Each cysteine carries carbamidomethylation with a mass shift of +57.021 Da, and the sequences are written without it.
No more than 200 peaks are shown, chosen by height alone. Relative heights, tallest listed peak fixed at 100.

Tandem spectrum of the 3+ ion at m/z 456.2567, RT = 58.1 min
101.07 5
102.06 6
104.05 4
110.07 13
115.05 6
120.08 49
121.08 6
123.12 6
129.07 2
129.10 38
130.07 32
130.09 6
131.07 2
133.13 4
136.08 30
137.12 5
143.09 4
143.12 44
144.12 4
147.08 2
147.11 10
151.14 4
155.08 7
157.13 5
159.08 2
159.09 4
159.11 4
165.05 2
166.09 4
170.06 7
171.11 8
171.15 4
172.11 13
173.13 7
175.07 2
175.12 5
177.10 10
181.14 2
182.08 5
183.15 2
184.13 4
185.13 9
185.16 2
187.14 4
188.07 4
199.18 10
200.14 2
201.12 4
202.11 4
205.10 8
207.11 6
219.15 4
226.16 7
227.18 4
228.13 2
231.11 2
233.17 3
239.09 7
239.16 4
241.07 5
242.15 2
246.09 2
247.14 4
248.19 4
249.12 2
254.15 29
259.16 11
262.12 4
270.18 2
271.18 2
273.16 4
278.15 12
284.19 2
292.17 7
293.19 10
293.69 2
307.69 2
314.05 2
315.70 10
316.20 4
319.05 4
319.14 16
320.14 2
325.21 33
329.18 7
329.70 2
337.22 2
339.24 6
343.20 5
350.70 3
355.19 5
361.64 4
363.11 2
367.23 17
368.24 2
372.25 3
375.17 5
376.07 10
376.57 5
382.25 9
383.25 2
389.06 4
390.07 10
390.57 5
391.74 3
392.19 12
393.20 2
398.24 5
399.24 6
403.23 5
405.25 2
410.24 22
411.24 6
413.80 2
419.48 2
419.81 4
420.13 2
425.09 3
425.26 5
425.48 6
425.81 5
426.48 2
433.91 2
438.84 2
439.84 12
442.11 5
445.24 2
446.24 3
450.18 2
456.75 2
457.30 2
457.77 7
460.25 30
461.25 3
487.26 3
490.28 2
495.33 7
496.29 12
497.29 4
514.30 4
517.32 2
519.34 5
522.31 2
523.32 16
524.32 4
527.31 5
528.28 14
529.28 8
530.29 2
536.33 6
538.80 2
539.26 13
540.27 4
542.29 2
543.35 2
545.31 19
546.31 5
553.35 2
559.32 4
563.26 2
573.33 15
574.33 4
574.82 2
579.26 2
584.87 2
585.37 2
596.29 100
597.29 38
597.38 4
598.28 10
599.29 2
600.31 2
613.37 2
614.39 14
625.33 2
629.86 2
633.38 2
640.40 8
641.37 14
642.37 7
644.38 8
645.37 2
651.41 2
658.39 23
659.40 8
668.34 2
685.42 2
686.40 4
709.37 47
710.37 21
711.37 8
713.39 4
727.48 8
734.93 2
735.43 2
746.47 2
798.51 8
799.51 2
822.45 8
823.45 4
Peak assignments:
- y1, 147.11
- y2, 278.15
- y3, 392.19
- y4, 539.26
- y5, 596.29
- y6, 709.37
- y6++, 355.19
- y7, 822.45
- b2, 292.17
- b4, 446.24
- b5, 545.31
- b5++, 273.16
- b6, 658.39
- b6++, 329.70
- y1-H2O, 129.10
- y1-NH3, 130.09
- y3-NH3, 375.17
- y5-NH3, 579.26
- b5-NH3, 528.28
- b6-NH3, 641.37
- a5, 517.32
- PGV internal, 254.15
- GVL internal, 270.18
- GFN internal, 319.14
- PGVL internal, 367.23
- KPGV internal, 382.25
- GFNM internal, 450.18
- imm M, 104.05
- imm F, 120.08
- imm Y, 136.08
- imm F M+1, 121.08
- GFN internal M+1, 320.14
- PGVL internal M+1, 368.24
- KPGV internal M+1, 383.25
- y3 M+1, 393.20
- y4 M+1, 540.27
- b5 M+1, 546.31
- y5 M+1, 597.29
- b6-NH3 M+1, 642.37
- b6 M+1, 659.40
- y6 M+1, 710.37
- y6 M+2, 711.37
- y7 M+1, 823.45
Interpretation: YKPGVLLGFNMK, near certain
Modifications: none; Formula: C65H103N15O15S; Calculated mass: 1365.7479 Da; Error: +0.3 ppm; Bonds covered: 9 of 11; Precursor neutral mass: 1365.748 Da

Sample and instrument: Sample: Homo sapiens. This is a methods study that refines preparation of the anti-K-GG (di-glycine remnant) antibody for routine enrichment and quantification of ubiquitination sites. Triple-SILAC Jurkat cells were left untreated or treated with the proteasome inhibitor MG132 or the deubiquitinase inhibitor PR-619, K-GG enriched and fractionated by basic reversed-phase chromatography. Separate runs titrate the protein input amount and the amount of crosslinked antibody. Sample details: strain: Jurkat; extract: K-GG peptide immunoprecipitation; method: SILAC triple labelling (light/medium/heavy), basic reversed-phase fractionation; fraction: basic reversed-phase fraction 1. Peptides were generated by digestion with trypsin. Ion dissociation was performed by HCD.